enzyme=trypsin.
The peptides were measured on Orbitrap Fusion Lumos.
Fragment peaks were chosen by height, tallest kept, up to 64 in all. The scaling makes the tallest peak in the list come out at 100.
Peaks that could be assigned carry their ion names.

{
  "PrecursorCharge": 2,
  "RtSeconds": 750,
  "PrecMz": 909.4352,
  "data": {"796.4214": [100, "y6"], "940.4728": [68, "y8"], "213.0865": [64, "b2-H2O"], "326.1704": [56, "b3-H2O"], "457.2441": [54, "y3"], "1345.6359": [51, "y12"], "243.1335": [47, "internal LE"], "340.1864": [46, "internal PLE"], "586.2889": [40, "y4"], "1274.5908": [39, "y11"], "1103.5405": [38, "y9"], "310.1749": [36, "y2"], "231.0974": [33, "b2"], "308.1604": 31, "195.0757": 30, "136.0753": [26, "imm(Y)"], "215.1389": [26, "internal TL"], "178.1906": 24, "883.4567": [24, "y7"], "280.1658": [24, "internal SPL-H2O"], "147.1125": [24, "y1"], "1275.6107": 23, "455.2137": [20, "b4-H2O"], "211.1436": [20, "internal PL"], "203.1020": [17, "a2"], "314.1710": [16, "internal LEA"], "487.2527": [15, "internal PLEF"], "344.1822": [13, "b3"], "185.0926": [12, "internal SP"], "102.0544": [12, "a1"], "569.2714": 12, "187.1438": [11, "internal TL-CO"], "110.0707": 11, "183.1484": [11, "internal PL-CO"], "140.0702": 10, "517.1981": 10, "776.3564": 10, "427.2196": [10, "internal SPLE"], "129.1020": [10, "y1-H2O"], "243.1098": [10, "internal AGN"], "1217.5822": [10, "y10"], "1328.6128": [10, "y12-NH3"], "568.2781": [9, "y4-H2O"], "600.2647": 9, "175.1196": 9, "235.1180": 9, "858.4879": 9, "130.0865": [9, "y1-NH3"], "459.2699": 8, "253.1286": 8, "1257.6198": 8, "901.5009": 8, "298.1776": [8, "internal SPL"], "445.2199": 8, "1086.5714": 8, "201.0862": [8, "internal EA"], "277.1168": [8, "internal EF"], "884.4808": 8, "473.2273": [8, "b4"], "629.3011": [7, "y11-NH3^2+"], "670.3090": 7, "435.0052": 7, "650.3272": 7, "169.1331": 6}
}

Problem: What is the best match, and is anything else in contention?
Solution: ETLEAGNYGSPLEFYK (99%)

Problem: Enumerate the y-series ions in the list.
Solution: y1, y2, y3, y4, y6, y7, y8, y9, y10, y11 and y12.

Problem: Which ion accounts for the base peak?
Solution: You are looking at y6 at m/z 796.4214, which corresponds to the last 6 residues (PLEFYK), charge 1+.